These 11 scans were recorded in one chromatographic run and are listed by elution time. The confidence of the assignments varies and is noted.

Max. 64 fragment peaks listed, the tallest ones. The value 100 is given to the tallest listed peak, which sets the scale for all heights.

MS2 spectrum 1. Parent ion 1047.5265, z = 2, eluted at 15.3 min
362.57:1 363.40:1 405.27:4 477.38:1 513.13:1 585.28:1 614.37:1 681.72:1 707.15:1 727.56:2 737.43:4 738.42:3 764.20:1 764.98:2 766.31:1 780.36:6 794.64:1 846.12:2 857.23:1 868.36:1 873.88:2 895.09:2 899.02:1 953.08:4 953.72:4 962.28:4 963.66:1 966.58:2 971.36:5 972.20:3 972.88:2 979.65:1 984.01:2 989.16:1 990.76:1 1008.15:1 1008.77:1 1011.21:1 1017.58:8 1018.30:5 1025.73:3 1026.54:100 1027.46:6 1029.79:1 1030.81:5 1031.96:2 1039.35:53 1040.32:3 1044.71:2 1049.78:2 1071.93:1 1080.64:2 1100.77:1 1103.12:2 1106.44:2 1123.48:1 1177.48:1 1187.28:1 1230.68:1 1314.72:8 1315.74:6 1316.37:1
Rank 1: TREQVLEDQSKPYDSKK[Carbamyl]
Posterior probability: 0.30
Also possible: TREQVLEDQSKPYDSK[Carbamyl]K (prob. 0.10)
Observed mass: 2093.038 Da
Peak labels under the best match: 405.27 -> y3, 780.36 -> y6, 953.08 -> b16^2, 971.36 -> b8, 972.20 -> b8 isotope, 1039.35 -> prec-NH3^2, 1314.72 -> b11, 1315.74 -> b11 isotope

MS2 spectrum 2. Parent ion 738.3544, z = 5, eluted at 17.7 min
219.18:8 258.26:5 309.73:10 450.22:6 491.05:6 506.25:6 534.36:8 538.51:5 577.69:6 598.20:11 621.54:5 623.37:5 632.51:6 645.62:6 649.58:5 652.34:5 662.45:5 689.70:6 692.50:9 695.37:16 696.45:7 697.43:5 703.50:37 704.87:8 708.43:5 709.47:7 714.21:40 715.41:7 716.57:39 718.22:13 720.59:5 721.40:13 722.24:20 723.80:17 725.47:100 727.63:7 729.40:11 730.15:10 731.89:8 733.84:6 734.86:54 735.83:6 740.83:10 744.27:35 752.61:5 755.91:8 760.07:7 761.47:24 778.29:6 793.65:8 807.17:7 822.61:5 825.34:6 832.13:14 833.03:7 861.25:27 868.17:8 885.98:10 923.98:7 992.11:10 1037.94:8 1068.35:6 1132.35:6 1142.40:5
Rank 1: M[Oxidation]VDSKHPEYDHEKPDQSEIPLQSGTNKFASQK picked at isotope +1
Posterior probability: 0.80
Also possible: MVDSKHP[Oxidation]EYDHEKPDQSEIPLQSGTNKFASQK picked at isotope +1 (prob. 0.10); MVDSKHPEYDHEKP[Oxidation]DQSEIPLQSGTNKFASQK picked at isotope +1 (prob. 0.05)
Observed mass: 3686.736 Da (M+1 peak)
Peak labels under the best match: 219.18 -> a2, 534.36 -> y10^2, 598.20 -> y11^2, 692.50 -> y19^3, 703.50 -> y13^2, 708.43 -> y6, 714.21 -> b6, 715.41 -> b6 isotope, 723.80 -> b18^3, 734.86 -> prec-H2O^5, 761.47 -> b19^3, 822.61 -> y7, 992.11 -> y26^3

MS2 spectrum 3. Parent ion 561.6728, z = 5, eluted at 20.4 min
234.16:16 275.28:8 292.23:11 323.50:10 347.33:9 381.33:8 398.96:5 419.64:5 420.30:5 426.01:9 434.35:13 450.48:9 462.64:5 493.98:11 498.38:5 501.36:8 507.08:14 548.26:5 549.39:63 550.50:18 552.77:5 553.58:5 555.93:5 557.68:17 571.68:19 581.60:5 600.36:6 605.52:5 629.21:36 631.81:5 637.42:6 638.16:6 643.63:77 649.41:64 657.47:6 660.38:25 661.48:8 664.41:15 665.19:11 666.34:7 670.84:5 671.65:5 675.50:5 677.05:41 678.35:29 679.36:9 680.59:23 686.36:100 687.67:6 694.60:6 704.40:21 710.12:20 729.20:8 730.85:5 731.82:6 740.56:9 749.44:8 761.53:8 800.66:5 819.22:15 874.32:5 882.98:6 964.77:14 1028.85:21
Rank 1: YKQLTHQLEDAEERADQAEN[Deamidated]SLSK
Posterior probability: 0.75
Also possible: YKQLTHQ[Deamidated]LEDAEERADQAENSLSK (prob. 0.10)
Observed mass: 2803.328 Da
Peak labels under the best match: 234.16 -> y2, 292.23 -> b2, 347.33 -> y3, 420.30 -> b3, 434.35 -> y4, 450.48 -> b7^2 or y12^3, 507.08 -> b8^2, 549.39 -> y5, 550.50 -> y5 isotope, 571.68 -> b9^2, 629.21 -> b10^2, 643.63 -> b16^3, 660.38 -> y6-H2O, 661.48 -> y6-H2O isotope, 664.41 -> b11^2, 678.35 -> y6, 679.36 -> y6 isotope, 686.36 -> b17^3, 729.20 -> b12^2, 749.44 -> y7, 964.77 -> b16^2, 1028.85 -> b17^2

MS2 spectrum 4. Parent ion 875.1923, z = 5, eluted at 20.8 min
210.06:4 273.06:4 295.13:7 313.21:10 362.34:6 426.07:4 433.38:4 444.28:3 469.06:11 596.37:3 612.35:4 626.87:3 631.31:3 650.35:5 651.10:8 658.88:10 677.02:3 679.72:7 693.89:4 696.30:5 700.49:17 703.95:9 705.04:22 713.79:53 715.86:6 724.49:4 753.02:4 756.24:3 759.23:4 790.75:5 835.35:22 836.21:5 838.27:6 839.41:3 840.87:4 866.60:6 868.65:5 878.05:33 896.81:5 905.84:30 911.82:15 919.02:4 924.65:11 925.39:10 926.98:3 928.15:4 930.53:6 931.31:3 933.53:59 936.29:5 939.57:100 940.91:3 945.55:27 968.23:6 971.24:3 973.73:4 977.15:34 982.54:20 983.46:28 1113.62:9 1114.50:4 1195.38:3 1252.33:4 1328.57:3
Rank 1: RETTKMVDSNHPDYSHEC[Carbamidomethyl]SIDQTTIPSQMGSNQYASQK picked at isotope +1
Posterior probability: 0.80
Also possible: RETTKMVDSNHPDYSHEC[Carbamidomethyl]SIDQTTIPSQMGSN[Deamidated]QYASQK (prob. 0.05)
Observed mass: 4370.925 Da (M+1 peak)
Peak labels under the best match: 362.34 -> y3, 433.38 -> y4, 596.37 -> y5, 650.35 -> b11^2, 713.79 -> y13^2, 724.49 -> y6, 835.35 -> b21^3, 878.05 -> b22^3, 911.82 -> b23^3, 925.39 -> y8, 933.53 -> a8, 945.55 -> b24^3, 982.54 -> y9, 1113.62 -> y10, 1114.50 -> y10 isotope, 1252.33 -> b21^2, 1328.57 -> y12

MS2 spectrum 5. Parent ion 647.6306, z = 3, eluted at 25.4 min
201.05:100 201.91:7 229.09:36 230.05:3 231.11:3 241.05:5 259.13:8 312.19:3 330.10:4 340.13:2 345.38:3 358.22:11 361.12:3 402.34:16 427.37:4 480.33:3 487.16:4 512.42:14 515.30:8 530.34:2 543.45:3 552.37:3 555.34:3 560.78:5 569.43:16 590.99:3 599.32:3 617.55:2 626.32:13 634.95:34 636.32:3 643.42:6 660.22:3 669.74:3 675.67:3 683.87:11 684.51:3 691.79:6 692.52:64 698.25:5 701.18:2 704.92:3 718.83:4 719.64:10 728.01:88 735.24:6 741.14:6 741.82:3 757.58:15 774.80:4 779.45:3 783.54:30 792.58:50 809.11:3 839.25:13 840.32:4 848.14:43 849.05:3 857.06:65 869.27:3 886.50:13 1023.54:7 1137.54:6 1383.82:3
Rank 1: DLEEAN[Deamidated]MNHENQLGGLR
Posterior probability: 0.90
Also possible: DLEEANMN[Deamidated]HENQLGGLR (prob. 0.10)
Elemental formula: C78H125N25O31S
Observed mass: 1939.870 Da
Order not fixed by the main ion series: D1-L2, G15-R17
Peak labels under the best match: 201.05 -> a2, 229.09 -> b2, 330.10 -> a3, 340.13 -> b3-H2O, 345.38 -> y3, 358.22 -> b3, 402.34 -> y4, 487.16 -> b4, 512.42 -> y9^2, 515.30 -> y5, 569.43 -> y10^2, 634.95 -> y11^2, 643.42 -> y6, 692.52 -> y12^2, 719.64 -> y13-NH3^2, 728.01 -> y13^2, 757.58 -> y7, 783.54 -> y14-H2O^2, 792.58 -> y14^2, 848.14 -> y15-H2O^2, 857.06 -> y15^2, 886.50 -> y8, 1023.54 -> y9, 1137.54 -> y10

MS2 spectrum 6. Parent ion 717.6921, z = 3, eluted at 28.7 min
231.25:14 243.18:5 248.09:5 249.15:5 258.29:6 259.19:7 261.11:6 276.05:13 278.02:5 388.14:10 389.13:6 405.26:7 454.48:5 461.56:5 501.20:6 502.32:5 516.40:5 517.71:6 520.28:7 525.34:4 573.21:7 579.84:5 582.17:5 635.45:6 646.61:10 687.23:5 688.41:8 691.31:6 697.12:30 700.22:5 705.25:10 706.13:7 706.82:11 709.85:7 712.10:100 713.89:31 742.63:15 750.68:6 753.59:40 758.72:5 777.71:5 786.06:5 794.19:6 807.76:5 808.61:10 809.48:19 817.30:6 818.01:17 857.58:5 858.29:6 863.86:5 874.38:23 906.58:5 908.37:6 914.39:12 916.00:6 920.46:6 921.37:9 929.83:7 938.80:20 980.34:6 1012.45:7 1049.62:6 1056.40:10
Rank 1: QFELQLTELQSKADEQ[Deamidated]SR
Posterior probability: 0.90
Elemental formula: C91H147N25O35
Observed mass: 2150.054 Da
Order not fixed by the main ion series: Q1-F2, L4-Q5, E8-L9, S11-D14, E15-R18
Peak labels: 248.09 -> a2, 276.05 -> b2, 388.14 -> b3-NH3, 405.26 -> b3, 501.20 -> b4-NH3, 520.28 -> y4, 525.34 -> y9^2, 646.61 -> y11^2, 697.12 -> y12^2, 712.10 -> prec-H2O^3, 753.59 -> y13^2, 808.61 -> y14-H2O^2, 874.38 -> y15^2, 921.37 -> y8, 938.80 -> y16^2, 1049.62 -> y9

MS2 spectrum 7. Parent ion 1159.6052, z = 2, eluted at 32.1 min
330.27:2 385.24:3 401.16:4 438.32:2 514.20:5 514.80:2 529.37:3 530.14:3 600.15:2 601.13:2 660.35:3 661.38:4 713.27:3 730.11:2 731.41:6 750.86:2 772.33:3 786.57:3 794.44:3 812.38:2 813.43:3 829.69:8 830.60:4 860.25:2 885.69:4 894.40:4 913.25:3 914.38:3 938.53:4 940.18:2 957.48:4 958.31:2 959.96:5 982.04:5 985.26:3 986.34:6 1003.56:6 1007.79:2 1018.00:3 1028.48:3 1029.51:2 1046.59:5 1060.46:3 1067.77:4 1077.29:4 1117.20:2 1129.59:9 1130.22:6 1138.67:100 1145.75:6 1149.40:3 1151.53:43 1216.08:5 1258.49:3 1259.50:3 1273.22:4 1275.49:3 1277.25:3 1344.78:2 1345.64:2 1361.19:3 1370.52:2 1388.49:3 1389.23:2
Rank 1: ALESMQASLETEAKGK[Carbamyl]AELLR
Posterior probability: 0.55
Also possible: ALESMQASLETEAK[Carbamyl]GKAELLR (prob. 0.30)
Observed mass: 2317.196 Da
Peak labels under the best match: 514.20 -> b5-H2O, 660.35 -> b6, 713.27 -> b7-H2O, 731.41 -> b7, 772.33 -> y6, 812.38 -> y7-NH3, 829.69 -> y7, 830.60 -> y7 isotope, 957.48 -> y8, 958.31 -> y8 isotope, 1028.48 -> y9, 1029.51 -> y9 isotope, 1060.46 -> b10, 1151.53 -> prec-NH3^2

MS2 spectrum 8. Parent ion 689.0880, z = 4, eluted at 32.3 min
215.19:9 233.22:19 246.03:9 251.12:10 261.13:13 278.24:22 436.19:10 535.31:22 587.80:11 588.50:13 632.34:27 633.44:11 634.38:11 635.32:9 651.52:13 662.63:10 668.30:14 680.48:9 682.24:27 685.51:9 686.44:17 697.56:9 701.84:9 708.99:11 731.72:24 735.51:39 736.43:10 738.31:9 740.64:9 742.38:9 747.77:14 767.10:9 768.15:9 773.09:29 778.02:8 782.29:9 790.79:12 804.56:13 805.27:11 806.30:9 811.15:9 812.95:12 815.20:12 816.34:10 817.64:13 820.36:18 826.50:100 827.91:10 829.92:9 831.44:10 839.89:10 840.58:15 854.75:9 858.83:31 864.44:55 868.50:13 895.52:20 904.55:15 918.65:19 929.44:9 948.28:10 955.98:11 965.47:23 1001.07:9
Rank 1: YN[Deamidated]C[Carbamidomethyl]LNWLEKNKDPLNDTVVSAMK
Posterior probability: 0.35
Also possible: YNC[Carbamidomethyl]LN[Deamidated]WLEKNKDPLNDTVVSAMK (prob. 0.30); YNC[Carbamidomethyl]LNWLEKNKDPLN[Deamidated]DTVVSAMK (prob. 0.25); YNC[Carbamidomethyl]LNWLEKN[Deamidated]KDPLNDTVVSAMK (prob. 0.10)
Observed mass: 2752.323 Da
Peak labels under the best match: 251.12 -> a2, 261.13 -> b2-H2O or y2-NH3, 278.24 -> y2, 436.19 -> y4, 535.31 -> y5, 587.80 -> y11^2, 735.51 -> y7, 736.43 -> y7 isotope, 864.44 -> y22^3, 965.47 -> b7

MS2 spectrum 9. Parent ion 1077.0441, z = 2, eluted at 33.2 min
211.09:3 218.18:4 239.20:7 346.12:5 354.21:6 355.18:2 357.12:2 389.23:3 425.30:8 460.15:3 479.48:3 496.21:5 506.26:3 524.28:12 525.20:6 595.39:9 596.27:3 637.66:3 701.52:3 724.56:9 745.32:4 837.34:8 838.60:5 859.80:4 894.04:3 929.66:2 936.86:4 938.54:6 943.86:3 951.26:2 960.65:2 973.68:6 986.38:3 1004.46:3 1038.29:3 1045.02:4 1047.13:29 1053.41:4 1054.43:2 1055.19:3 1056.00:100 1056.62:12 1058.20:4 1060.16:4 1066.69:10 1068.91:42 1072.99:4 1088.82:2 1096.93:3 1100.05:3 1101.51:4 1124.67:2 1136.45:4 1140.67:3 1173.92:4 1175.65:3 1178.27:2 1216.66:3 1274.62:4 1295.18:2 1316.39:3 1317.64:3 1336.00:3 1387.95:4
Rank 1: unknown
Observed mass: 2152.074 Da

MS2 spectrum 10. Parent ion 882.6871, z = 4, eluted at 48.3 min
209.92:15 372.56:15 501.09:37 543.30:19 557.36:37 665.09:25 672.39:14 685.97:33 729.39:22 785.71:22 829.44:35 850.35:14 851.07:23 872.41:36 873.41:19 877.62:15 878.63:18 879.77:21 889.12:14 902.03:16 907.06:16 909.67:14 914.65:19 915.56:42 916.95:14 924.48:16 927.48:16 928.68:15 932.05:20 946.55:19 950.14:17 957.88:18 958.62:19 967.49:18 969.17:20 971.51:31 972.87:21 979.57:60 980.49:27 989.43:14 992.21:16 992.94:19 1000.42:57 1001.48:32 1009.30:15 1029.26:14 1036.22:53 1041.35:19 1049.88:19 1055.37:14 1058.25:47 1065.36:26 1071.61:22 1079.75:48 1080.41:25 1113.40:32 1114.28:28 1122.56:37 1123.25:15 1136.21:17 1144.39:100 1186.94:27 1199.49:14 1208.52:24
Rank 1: NYQHEAEQLQESLEEEIEGKNEILRQLSK[Carbamyl]
Posterior probability: 0.45
Also possible: NYQHEAEQLQESLEEEIEGK[Carbamyl]NEILRQLSK (prob. 0.40)
Observed mass: 3526.719 Da
Peak labels under the best match: 501.09 -> b8^2, 543.30 -> b4, 557.36 -> b9^2, 665.09 -> y11^2, 672.39 -> b5, 685.97 -> b11^2, 729.39 -> b12^2 or y12^2, 850.35 -> b14^2 or y14^2, 872.41 -> b7, 873.41 -> b7 isotope, 979.57 -> y16^2 or b16^2, 1000.42 -> b8, 1001.48 -> b8 isotope, 1036.22 -> y17^2 or b17^2, 1079.75 -> y18^2, 1113.40 -> b9, 1114.28 -> b9 isotope, 1144.39 -> y19^2, 1208.52 -> y20^2

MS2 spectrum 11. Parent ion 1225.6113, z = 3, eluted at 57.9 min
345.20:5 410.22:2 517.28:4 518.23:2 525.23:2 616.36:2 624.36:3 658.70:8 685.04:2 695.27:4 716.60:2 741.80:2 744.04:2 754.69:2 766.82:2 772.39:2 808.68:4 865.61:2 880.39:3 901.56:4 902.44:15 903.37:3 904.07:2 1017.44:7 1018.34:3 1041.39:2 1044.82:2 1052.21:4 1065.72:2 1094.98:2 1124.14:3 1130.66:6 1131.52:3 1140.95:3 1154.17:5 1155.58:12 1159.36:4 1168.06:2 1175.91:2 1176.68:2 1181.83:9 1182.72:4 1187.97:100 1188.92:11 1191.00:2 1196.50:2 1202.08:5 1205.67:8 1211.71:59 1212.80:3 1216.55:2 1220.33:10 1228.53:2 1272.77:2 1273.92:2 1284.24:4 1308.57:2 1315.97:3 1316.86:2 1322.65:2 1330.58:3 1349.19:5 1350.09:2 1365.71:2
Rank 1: APPSQDVLK[Carbamyl]EIFNLYDEELDGKIDGTQVGDVAR
Posterior probability: 0.75
Observed mass: 3673.812 Da
Peak labels: 345.20 -> y3, 517.28 -> y5, 518.23 -> y5 isotope, 616.36 -> y6, 658.70 -> y13^2, 695.27 -> b7, 901.56 -> y17^2, 902.44 -> y9, 903.37 -> y9 isotope, 1017.44 -> y10, 1018.34 -> y10 isotope, 1130.66 -> y11, 1131.52 -> y11 isotope, 1154.17 -> y21^2, 1284.24 -> y23^2

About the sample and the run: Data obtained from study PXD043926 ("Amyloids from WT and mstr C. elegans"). The sample analysed here came from Caenorhabditis elegans. Proteolysis was carried out with trypsin. The instrument was Orbitrap Fusion Lumos, and the fragmentation method was HCD. Expect fragment mass errors of up to 0.5 m/z.